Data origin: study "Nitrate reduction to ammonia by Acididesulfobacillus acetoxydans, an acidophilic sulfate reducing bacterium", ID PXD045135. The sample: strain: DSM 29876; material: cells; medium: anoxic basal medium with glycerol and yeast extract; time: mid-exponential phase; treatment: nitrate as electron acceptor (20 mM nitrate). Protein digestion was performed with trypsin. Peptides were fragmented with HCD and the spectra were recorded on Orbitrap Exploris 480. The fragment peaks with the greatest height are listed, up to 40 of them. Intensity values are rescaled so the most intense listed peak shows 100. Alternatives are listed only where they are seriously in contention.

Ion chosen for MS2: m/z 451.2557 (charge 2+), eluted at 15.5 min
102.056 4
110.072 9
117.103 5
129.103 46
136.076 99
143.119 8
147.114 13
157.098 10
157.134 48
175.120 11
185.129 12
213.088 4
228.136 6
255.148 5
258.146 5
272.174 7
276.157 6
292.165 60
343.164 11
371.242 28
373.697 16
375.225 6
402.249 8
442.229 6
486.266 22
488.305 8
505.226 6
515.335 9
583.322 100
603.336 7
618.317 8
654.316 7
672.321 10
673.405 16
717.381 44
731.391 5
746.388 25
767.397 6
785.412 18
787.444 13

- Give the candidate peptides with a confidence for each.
  * ALNDLVEK: firm

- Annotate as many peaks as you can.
  - y1+, 147.114
- y2+, 276.157
- y3+, 375.225
- y4+, 488.305
- y5+, 603.336
- y6+, 717.381
- b2+, 185.129
- y1-H2O+, 129.103
- y2-H2O+, 258.146
- a2+, 157.134
- LND internal, 343.164
- NDLV internal, 442.229
- E immonium, 102.056